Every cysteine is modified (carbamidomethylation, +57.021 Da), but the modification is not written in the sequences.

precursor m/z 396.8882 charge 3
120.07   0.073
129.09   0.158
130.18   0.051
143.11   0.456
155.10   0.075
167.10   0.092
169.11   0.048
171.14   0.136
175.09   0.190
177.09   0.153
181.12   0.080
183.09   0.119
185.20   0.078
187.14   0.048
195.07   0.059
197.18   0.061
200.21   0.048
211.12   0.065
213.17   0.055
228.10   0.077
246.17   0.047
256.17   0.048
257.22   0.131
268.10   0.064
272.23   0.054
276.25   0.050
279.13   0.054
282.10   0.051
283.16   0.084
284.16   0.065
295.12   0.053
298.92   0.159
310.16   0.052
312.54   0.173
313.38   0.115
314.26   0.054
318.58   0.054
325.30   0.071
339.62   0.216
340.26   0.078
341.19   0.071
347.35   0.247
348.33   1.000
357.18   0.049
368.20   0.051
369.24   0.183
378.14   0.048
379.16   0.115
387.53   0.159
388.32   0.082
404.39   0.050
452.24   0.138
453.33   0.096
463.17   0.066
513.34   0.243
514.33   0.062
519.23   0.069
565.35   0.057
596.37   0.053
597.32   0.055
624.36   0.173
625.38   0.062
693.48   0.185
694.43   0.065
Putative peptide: IIGIPKT(ph)NPR (0.65) or AVLNPT(ph)PIKR (0.15)
Identified fragments (first sequence): 175.09 y1+, 256.17 a3+, 272.23 y2+, 348.33 y5++, 369.24 y3-NH3+ or a4+, 597.32 y5-H3PO4+

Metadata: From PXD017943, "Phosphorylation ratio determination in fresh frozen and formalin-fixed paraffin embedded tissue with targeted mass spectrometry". organism=Homo sapiens. Experimental condition: material: fresh frozen brain tissue; clinical group: normal brain. These spectra were measured on Orbitrap Fusion Lumos. Fragment tolerance: 0.5 m/z.